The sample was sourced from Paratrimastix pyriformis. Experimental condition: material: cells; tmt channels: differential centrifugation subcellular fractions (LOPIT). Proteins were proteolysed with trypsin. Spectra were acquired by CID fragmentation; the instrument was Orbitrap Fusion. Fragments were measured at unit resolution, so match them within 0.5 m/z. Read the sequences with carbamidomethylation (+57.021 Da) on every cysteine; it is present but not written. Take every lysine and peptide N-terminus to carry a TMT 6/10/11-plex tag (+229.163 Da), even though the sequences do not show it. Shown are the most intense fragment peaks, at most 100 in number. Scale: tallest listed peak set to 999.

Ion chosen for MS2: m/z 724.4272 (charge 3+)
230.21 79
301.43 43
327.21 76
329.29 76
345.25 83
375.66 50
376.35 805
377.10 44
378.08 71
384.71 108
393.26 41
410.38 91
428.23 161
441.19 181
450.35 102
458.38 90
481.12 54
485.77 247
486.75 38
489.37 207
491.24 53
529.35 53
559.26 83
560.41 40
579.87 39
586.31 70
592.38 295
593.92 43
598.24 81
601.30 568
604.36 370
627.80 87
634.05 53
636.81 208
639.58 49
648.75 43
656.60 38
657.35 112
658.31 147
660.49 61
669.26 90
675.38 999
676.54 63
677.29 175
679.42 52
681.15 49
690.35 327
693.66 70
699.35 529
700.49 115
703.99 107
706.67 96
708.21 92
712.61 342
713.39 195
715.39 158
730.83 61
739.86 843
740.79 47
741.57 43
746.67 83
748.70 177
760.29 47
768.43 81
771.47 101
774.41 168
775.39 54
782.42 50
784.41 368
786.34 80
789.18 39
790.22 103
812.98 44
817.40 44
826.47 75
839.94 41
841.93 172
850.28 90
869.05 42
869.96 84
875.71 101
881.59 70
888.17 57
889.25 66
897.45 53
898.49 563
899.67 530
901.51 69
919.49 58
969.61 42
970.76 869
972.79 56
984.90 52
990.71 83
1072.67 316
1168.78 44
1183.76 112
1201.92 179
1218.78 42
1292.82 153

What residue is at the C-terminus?
The residue is lysine (K).

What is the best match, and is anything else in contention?
EVQLSIAPTQTVADLK (very strong)

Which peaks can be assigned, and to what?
{"675.38": "y4", "970.76": "b7", "739.86": "b12-H2O^2+", "376.35": "y1", "601.30": "y9^2+", "898.49": "b15^2+", "699.35": "b4 or b11^2+", "604.36": "y3", "784.41": "b13^2+", "690.35": "b11-H2O^2+", "592.38": "y9-H2O^2+", "636.81": "y10^2+", "489.37": "y2", "841.93": "b14^2+", "774.41": "y5", "658.31": "y4-NH3", "657.35": "y4-H2O", "875.71": "y6", "458.38": "b2", "768.43": "b5-H2O", "786.34": "b5", "881.59": "b6-H2O", "693.66": "y11^2+", "676.54": "y4 iso1", "775.39": "y5 iso1", "1168.78": "b9"}

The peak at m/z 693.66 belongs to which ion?
m/z 693.66 is y11^2+: the last 11 residues (IAPTQTVADLK), charge 2+.